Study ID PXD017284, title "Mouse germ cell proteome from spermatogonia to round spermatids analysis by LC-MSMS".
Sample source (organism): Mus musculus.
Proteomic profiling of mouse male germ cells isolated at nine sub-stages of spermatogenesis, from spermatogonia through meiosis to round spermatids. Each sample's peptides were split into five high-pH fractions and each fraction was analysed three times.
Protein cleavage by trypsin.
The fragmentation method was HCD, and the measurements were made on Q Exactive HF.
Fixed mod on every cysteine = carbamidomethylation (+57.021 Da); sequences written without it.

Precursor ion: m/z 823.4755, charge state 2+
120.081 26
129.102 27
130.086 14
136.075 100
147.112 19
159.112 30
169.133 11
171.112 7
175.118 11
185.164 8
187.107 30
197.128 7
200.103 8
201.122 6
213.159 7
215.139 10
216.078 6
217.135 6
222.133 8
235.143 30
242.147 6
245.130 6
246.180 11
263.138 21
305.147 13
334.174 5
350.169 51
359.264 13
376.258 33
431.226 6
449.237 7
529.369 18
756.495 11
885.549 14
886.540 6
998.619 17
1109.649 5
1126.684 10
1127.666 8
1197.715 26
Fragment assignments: 147.112 = y1 +K | 246.180 = y2 +V | 359.264 = y3 +I | 529.369 = y5 +GI | 756.495 = y7 +NI | 998.619 = y9 +LE | 1126.684 = y10 +Q | 1197.715 = y11 +A | 187.107 = b2 +SV | 350.169 = b3 +Y | 449.237 = b4 +V | 129.102 = y1-H2O | 130.086 = y1-NH3 | 1109.649 = y10-NH3 | 431.226 = b4-H2O | 159.112 = a2 | 171.112 = int(VA) | 185.164 = int(IV-CO) | 200.103 = int(AQ) | 213.159 = int(IV) | 235.143 = int(VY-CO) | 242.147 = int(QL) | 263.138 = int(VY) | 334.174 = int(YVA) | 136.075 = imm. Y
Top hit: SVYVAQLENIGIIVK - confident, 99%
PTMs: none | Chemical formula: C76H128N18O22 | Calculated monoisotopic mass: 1644.9451 Da | Explained intensity: 74% | From protein: Structural maintenance of chromosomes protein 1B (Smc1b, Q920F6) | Observed mass: 1644.936 Da | Order not fixed by the main ion series: S1-V2, L7-E8, N9-I10, G11-I12